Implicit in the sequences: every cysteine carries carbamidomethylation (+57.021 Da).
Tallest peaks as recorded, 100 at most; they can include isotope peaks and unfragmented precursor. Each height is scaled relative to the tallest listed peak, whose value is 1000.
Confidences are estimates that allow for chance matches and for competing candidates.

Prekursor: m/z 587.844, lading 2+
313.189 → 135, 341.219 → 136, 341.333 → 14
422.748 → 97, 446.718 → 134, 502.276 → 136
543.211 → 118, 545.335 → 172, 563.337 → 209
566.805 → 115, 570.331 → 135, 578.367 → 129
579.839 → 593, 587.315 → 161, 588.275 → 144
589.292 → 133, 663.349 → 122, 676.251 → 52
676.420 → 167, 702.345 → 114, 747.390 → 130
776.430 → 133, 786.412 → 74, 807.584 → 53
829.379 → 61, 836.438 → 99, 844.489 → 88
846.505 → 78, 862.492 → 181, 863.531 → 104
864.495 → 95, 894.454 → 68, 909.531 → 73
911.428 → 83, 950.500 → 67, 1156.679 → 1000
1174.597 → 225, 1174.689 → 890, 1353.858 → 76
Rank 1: QALWLTK[hydroxyisobutyryl]TK
Match probability: 35%
Interpreted peaks: b3 at 313.189, y6-H2O²⁺ at 422.748, y4-H2O at 545.335, y4 at 563.337, y5 at 676.420, y6-H2O at 844.489, y6 at 862.492, b7-H2O at 909.531, precursor at 1174.689

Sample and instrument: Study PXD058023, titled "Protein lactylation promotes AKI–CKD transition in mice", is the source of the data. Taxonomy: Mus musculus. Digestion: trypsin. MS/MS acquired on timsTOF Pro. These are deconvoluted peaks, so an ion of higher charge, the precursor included, can appear at its 1+ m/z.